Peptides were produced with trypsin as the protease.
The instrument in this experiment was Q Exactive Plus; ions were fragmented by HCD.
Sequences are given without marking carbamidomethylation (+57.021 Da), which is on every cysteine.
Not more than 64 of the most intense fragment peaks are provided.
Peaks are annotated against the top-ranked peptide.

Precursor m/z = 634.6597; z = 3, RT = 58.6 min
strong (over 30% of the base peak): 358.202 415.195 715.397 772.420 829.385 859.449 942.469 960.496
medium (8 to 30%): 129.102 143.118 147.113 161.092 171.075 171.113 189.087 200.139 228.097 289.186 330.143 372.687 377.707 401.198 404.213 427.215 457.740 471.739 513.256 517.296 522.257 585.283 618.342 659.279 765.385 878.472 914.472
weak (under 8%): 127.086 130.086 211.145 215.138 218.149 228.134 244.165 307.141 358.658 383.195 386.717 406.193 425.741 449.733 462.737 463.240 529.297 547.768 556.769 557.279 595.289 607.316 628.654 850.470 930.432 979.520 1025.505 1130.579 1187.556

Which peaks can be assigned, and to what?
{"829.39": "b7", "859.45": "y9", "772.42": "y8", "960.50": "y10", "415.20": "b7^2+", "715.40": "y7", "942.47": "b8", "358.20": "y7^2+", "471.74": "b8^2+", "765.39": "b7-CH4SO", "513.26": "b9-H2O^2+", "522.26": "b9^2+", "401.20": "b3", "404.21": "y4", "289.19": "y3", "147.11": "y1", "517.30": "y5", "330.14": "b5^2+", "878.47": "b8-CH4SO", "659.28": "b5", "618.34": "y6", "914.47": "a8", "171.08": "internal-TS-H2O", "129.10": "y1-H2O", "161.09": "internal-TS-CO", "189.09": "internal-TS", "427.22": "internal-PTID", "143.12": "internal-LG-CO", "171.11": "internal-LG", "200.14": "y2-H2O", "377.71": "y8-H2O^2+", "585.28": "b11-H2O^2+", "215.14": "internal-IT", "628.65": "p-H2O^3+", "556.77": "b10-H2O^2+", "218.15": "y2", "130.09": "y1-NH3", "1025.51": "b9-H2O", "406.19": "b7-H2O^2+", "979.52": "b9-CH4SO", "462.74": "b8-H2O^2+"}

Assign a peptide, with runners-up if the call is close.
PM[Oxidation]REELGITSGPTIDAAK (95%) / P[Oxidation]MREELGITSGPTIDAAK (5%)

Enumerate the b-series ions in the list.
b3, b5, b7, b8 and b9.